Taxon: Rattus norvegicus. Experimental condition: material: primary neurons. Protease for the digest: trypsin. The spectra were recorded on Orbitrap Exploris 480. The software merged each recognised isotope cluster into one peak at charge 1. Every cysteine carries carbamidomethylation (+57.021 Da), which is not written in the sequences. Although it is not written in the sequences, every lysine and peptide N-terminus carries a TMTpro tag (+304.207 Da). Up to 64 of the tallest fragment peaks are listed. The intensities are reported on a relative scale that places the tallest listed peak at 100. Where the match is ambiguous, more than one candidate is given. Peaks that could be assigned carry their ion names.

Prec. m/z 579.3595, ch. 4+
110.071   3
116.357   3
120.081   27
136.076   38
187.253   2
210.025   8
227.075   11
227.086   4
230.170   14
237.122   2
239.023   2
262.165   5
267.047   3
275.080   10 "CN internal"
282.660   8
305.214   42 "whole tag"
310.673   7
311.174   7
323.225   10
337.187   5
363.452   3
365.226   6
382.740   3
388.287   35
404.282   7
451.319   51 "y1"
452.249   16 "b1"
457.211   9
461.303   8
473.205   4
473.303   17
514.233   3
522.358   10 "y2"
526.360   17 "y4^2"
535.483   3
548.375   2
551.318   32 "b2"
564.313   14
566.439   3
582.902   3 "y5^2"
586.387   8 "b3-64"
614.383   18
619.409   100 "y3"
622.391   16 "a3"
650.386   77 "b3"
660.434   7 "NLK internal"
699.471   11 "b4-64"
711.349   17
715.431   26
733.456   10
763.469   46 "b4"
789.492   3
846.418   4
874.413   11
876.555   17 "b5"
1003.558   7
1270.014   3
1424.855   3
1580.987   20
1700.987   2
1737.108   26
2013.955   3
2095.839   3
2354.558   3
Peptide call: M[Oxidation]VVLLCNLKPAK
Chance of being right: 0.99
Alternative assignments: -
Formula: C86[13C]21H187N19[15N]6O25S2 | Mass error: -0.4 ppm | Bond coverage: 10 of 11 | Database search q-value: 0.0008 | Stretches of unproven order: C6-N7